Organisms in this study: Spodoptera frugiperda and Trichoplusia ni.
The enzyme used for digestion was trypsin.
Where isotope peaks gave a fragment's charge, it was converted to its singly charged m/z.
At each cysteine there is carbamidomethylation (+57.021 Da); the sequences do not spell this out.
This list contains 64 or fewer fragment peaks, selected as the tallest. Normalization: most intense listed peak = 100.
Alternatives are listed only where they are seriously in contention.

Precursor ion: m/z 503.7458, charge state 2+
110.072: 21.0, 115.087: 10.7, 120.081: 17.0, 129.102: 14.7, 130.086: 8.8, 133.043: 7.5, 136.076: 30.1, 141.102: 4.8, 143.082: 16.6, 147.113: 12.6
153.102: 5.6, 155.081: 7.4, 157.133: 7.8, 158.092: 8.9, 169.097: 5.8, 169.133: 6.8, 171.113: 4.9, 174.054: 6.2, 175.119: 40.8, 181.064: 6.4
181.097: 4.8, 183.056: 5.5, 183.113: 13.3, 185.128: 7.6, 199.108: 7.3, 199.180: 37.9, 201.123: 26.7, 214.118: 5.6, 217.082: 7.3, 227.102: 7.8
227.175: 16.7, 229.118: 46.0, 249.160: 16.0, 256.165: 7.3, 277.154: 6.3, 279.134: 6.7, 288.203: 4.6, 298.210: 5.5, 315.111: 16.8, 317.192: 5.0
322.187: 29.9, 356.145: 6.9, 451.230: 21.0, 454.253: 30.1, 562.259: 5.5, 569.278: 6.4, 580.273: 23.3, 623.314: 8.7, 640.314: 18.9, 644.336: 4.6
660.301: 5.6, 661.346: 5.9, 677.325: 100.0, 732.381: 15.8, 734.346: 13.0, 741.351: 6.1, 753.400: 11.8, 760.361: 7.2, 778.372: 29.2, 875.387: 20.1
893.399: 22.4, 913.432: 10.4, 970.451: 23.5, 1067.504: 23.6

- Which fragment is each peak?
  imm(F): 120.081
y1-NH3: 158.092
int. TP-CO: 171.113
y1: 175.119
int. TP-H2O: 181.097
int. TP: 199.108
a2: 201.123
int. DT: 217.082
int. PE: 227.102
b2: 229.118
y2: 322.187
int. PEE: 356.145
y3: 451.230
y4-H2O: 562.259
y4: 580.273
y5-NH3: 660.301
y5: 677.325
y6-H2O: 760.361
y6: 778.372
y7-H2O: 875.387
y7: 893.399

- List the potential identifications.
  1. IDTPEEFR (near certain)